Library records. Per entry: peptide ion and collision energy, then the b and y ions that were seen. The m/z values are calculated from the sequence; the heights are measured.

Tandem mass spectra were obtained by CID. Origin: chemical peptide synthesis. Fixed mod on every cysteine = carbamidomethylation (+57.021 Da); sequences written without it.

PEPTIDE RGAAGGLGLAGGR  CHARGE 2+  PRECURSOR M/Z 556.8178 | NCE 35
175.119: 14 "y1"
214.130: 2 "b2"
232.140: 2 "y2"
235.627: 1 "b6 2+"
265.656: 1 "y6 2+"
285.167: 5 "b3"
289.162: 7 "y3"
292.169: 2 "b7 2+"
320.680: 2 "b8 2+"
322.198: 2 "y7 2+"
350.709: 1 "y8 2+"
356.204: 7 "b4"
360.199: 12 "y4"
377.222: 5 "b9 2+"
379.219: 1 "y9 2+"
412.741: 4 "b10 2+"
413.226: 9 "b5"
414.738: 3 "y10 2+"
441.251: 5 "b11 2+"
450.257: 1 "y11 2+"
470.247: 16 "b6"
473.283: 7 "y5"
478.767: 3 "y12 2+"
530.305: 28 "y6"
583.331: 18 "b7"
640.353: 51 "b8"
643.389: 8 "y7"
700.410: 13 "y8"
753.437: 62 "b9"
757.432: 29 "y9"
824.474: 67 "b10"
828.469: 21 "y10"
881.495: 25 "b11"
899.506: 31 "y11"
938.517: 44 "b12"
956.527: 100 "y12"

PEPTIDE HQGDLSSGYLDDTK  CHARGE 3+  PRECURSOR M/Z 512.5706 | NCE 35
147.113: 2 "y1"
162.077: 1 "b3 2+"
182.097: 1 "y3 2+"
248.160: 9 "y2"
276.132: 4 "b5 2+"
296.153: 13 "y5 2+"
319.648: 17 "b6 2+"
323.146: 1 "b3"
363.164: 13 "b7 2+"
363.187: 13 "y3"
377.685: 23 "y6 2+"
391.675: 24 "b8 2+"
406.195: 29 "y7 2+"
438.173: 8 "b4"
449.711: 77 "y8 2+"
473.207: 100 "b9 2+"
478.214: 58 "y4"
493.227: 28 "y9 2+"
529.749: 55 "b10 2+"
549.769: 5 "y10 2+"
551.257: 27 "b5"
587.262: 9 "b11 2+"
591.298: 92 "y5"
607.283: 4 "y11 2+"
635.794: 2 "y12 2+"
638.289: 37 "b6"
644.776: 7 "b12 2+"
699.823: 3 "y13 2+"
725.321: 18 "b7"
754.362: 42 "y6"
782.343: 21 "b8"
811.383: 31 "y7"
898.415: 15 "y8"
945.406: 12 "b9"
985.447: 1 "y9"
1058.490: 1 "b10"
1098.531: 1 "y10"
1288.544: 1 "b12"

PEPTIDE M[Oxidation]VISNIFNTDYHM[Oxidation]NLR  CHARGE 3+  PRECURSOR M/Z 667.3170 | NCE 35
201.627: 1 "y3 2+"
247.111: 8 "b2"
275.144: 1 "y4 2+"
288.203: 1 "y2"
343.674: 1 "y5 2+"
360.195: 16 "b3"
425.205: 3 "y6 2+"
447.227: 3 "b4"
533.243: 3 "y8 2+"
549.281: 7 "y4"
561.270: 3 "b5"
590.264: 10 "y9 2+"
663.798: 1 "y10 2+"
674.354: 3 "b6"
686.340: 2 "y5"
720.340: 8 "y11 2+"
777.362: 12 "y12 2+"
799.853: 2 "b13 2+"
820.878: 59 "y13 2+"
821.423: 59 "b7"
849.404: 3 "y6"
856.874: 1 "b14 2+"
877.420: 100 "y14 2+"
926.954: 6 "y15 2+"
935.466: 1 "b8"
1065.478: 3 "y8"
1151.540: 1 "b10"

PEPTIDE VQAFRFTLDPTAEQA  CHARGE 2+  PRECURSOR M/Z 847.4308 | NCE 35
299.171: 1 "b3"
347.156: 2 "y3"
418.193: 2 "y4"
446.240: 1 "b4"
482.274: 1 "b8 2+"
519.241: 1 "y5"
539.788: 1 "b9 2+"
588.314: 1 "b10 2+"
602.341: 5 "b5"
616.294: 62 "y6"
624.815: 1 "y11 2+"
638.838: 1 "b11 2+"
674.356: 4 "b12 2+"
698.349: 1 "y12 2+"
731.321: 36 "y7"
733.867: 2 "y13 2+"
738.878: 10 "b13 2+"
749.409: 6 "b6"
797.897: 1 "y14 2+"
802.907: 48 "b14 2+"
850.457: 1 "b7"
945.452: 4 "y9"
963.541: 58 "b8"
1078.568: 100 "b9"
1092.521: 5 "y10"
1175.621: 2 "b10"
1248.622: 3 "y11"
1276.668: 8 "b11"
1347.706: 16 "b12"
1395.690: 2 "y12"
1466.727: 4 "y13"
1476.748: 15 "b13"
1594.786: 1 "y14"

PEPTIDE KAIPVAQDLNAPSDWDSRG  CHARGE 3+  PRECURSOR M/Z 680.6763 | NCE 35
200.139: 1 "b2"
232.140: 3 "y2"
255.176: 1 "b5 2+"
313.223: 16 "b3"
319.172: 8 "y3"
368.156: 2 "y6 2+"
410.276: 3 "b4"
412.237: 6 "b8 2+"
434.199: 10 "y4"
460.199: 100 "y8 2+"
468.779: 10 "b9 2+"
495.717: 26 "y9 2+"
509.345: 14 "b5"
525.801: 19 "b10 2+"
552.739: 23 "y10 2+"
561.319: 64 "b11 2+"
580.382: 14 "b6"
609.281: 16 "y11 2+"
620.279: 17 "y5"
653.362: 35 "b13 2+"
666.794: 23 "y12 2+"
708.440: 8 "b7"
710.875: 8 "b14 2+"
735.306: 13 "y6"
766.342: 9 "y14 2+"
803.915: 20 "b15 2+"
815.876: 5 "y15 2+"
822.338: 13 "y7"
823.467: 12 "b8"
861.428: 18 "b16 2+"
864.403: 57 "y16 2+"
904.944: 7 "b17 2+"
919.390: 99 "y8"
936.551: 13 "b9"
956.463: 21 "y18 2+"
990.428: 9 "y9"
1050.594: 11 "b10"
1104.470: 9 "y10"
1121.631: 31 "b11"
1217.555: 1 "y11"
1332.582: 2 "y12"

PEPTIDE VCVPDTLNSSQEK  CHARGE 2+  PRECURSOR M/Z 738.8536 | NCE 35
260.106: 10 "b2"
276.155: 1 "y2"
359.175: 18 "b3"
404.214: 1 "y3"
456.228: 1 "b4"
491.246: 2 "y4"
511.243: 1 "y9 2+"
559.770: 4 "y10 2+"
571.254: 1 "b5"
578.278: 2 "y5"
609.304: 12 "y11 2+"
672.302: 1 "b6"
689.319: 2 "y12 2+"
692.321: 4 "y6"
785.386: 2 "b7"
805.405: 2 "y7"
899.429: 1 "b8"
906.453: 2 "y8"
986.461: 1 "b9"
1021.480: 1 "y9"
1073.493: 1 "b10"
1118.532: 100 "y10"
1201.552: 1 "b11"
1217.601: 15 "y11"
1330.594: 1 "b12"
1377.631: 1 "y12"

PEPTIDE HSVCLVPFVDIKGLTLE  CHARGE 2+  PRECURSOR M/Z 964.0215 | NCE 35
324.167: 2 "b3"
362.192: 1 "y3"
475.276: 1 "y4"
484.197: 3 "b4"
494.290: 1 "y9 2+"
520.273: 1 "b9 2+"
532.298: 1 "y5"
597.281: 12 "b5"
616.350: 1 "y11 2+"
634.329: 1 "b11 2+"
660.393: 8 "y6"
696.350: 98 "b6"
698.376: 9 "b12 2+"
722.427: 2 "y13 2+"
726.887: 4 "b13 2+"
773.477: 22 "y7"
783.429: 10 "b14 2+"
793.403: 2 "b7"
802.442: 1 "y14 2+"
833.953: 7 "b15 2+"
888.504: 13 "y8"
890.495: 13 "b16 2+"
940.471: 7 "b8"
987.572: 4 "y9"
1039.539: 16 "b9"
1134.641: 2 "y10"
1154.566: 17 "b10"
1231.693: 100 "y11"
1267.650: 12 "b11"
1330.762: 9 "y12"
1395.745: 6 "b12"
1443.846: 4 "y13"
1452.767: 1 "b13"
1565.851: 1 "b14"
1603.876: 6 "y14"
1666.899: 1 "b15"
1702.945: 4 "y15"
1789.977: 1 "y16"

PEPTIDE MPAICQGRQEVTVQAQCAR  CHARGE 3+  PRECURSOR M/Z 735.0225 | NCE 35
229.101: 1 "b2"
246.156: 4 "y2"
267.626: 2 "y4 2+"
300.138: 9 "b3"
303.145: 4 "y5 2+"
367.174: 2 "y6 2+"
406.187: 6 "y3"
413.222: 6 "b4"
416.708: 4 "y7 2+"
467.232: 6 "y8 2+"
516.766: 5 "y9 2+"
521.750: 4 "b9 2+"
534.245: 24 "y4"
573.252: 100 "b5"
581.288: 4 "y10 2+"
586.271: 26 "b10 2+"
605.282: 41 "y5"
635.805: 34 "b11 2+"
645.317: 9 "y11 2+"
686.329: 34 "b12 2+"
701.311: 18 "b6"
723.368: 94 "y12 2+"
751.878: 17 "y13 2+"
758.332: 5 "b7"
799.893: 27 "b14 2+"
815.908: 16 "y14 2+"
832.409: 20 "y7"
835.411: 17 "b15 2+"
895.923: 61 "y15 2+"
899.440: 10 "b16 2+"
933.457: 36 "y8"
987.983: 22 "y17 2+"
1014.974: 10 "b18 2+"
1032.526: 9 "y9"
1042.492: 4 "b9"
1161.568: 1 "y10"
1171.535: 3 "b10"
1270.603: 6 "b11"
1289.627: 1 "y11"
1371.651: 1 "b12"
1470.719: 2 "b13"
1598.778: 1 "b14"

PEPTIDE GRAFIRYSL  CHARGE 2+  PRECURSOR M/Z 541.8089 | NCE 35
214.130: 22 "b2"
219.134: 19 "y2"
273.163: 1 "b5 2+"
285.167: 7 "b3"
326.195: 1 "y5 2+"
351.214: 81 "b6 2+"
382.197: 9 "y3"
399.729: 3 "y6 2+"
432.235: 34 "b4"
432.746: 34 "b7 2+"
435.248: 1 "y7 2+"
476.262: 69 "b8 2+"
513.298: 16 "y8 2+"
538.298: 1 "y4"
545.319: 13 "b5"
651.382: 36 "y5"
701.421: 4 "b6"
798.451: 45 "y6"
864.484: 2 "b7"
869.488: 100 "y7"
951.516: 2 "b8"

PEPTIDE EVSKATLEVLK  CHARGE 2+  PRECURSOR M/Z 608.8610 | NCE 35
229.118: 4 "b2"
260.197: 11 "y2"
316.150: 5 "b3"
351.723: 1 "y6 2+"
359.265: 23 "y3"
365.211: 4 "b7 2+"
387.242: 2 "y7 2+"
429.732: 3 "b8 2+"
444.245: 10 "b4"
451.289: 14 "y8 2+"
479.266: 16 "b9 2+"
488.308: 12 "y4"
494.806: 91 "y9 2+"
515.282: 13 "b5"
544.340: 41 "y10 2+"
601.392: 21 "y5"
616.330: 1 "b6"
702.440: 54 "y6"
729.414: 8 "b7"
773.477: 100 "y7"
858.457: 10 "b8"
901.572: 11 "y8"
957.525: 15 "b9"
988.604: 37 "y9"
1070.609: 19 "b10"
1087.672: 48 "y10"

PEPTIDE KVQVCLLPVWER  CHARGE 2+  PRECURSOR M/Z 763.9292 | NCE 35
228.171: 3 "b2"
304.162: 2 "y2"
356.229: 3 "b3"
400.227: 1 "y6 2+"
421.252: 1 "b7 2+"
455.298: 8 "b4"
490.241: 8 "y3"
519.312: 1 "b9 2+"
536.784: 1 "y8 2+"
586.318: 2 "y9 2+"
589.309: 2 "y4"
612.352: 1 "b10 2+"
615.328: 5 "b5"
650.348: 3 "y10 2+"
676.873: 1 "b11 2+"
686.362: 100 "y5"
699.882: 3 "y11 2+"
728.412: 12 "b6"
799.446: 34 "y6"
841.496: 35 "b7"
912.530: 22 "y7"
938.549: 1 "b8"
1037.618: 6 "b9"
1072.561: 63 "y8"
1171.629: 34 "y9"
1223.697: 2 "b10"
1299.688: 19 "y10"
1352.740: 6 "b11"
1398.756: 10 "y11"